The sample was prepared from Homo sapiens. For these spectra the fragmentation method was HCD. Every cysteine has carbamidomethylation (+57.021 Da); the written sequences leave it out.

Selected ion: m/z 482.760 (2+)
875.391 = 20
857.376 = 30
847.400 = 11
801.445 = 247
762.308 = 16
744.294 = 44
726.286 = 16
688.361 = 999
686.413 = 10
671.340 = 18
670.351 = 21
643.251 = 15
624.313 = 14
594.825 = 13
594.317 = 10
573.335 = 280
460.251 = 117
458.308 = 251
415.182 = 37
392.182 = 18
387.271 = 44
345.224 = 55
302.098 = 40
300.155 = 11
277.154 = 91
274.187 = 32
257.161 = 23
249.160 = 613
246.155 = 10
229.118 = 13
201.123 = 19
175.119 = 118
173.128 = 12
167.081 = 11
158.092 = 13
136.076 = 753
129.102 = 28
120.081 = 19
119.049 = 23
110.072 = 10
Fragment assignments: 136.076 [immonium Y]; 158.092 [y1-NH3]; 175.119 [y1]; 201.123 [LD-CO internal]; 229.118 [LD internal]; 249.160 [a2]; 257.161 [y2-NH3]; 274.187 [y2]; 277.154 [b2]; 300.155 [DAL internal]; 302.098 [DDA internal]; 387.271 [y3]; 392.182 [b3]; 415.182 [LDDA internal]; 458.308 [y4]; 573.335 [y5]; 670.351 [y6-H2O]; 671.340 [y6-NH3]; 688.361 [y6]; 801.445 [y7]
Match: YLDDALVR 0.99
Intensity explained: 88%
Backbone bonds with an ion: 7 of 7
Precursor neutral mass: 963.505 Da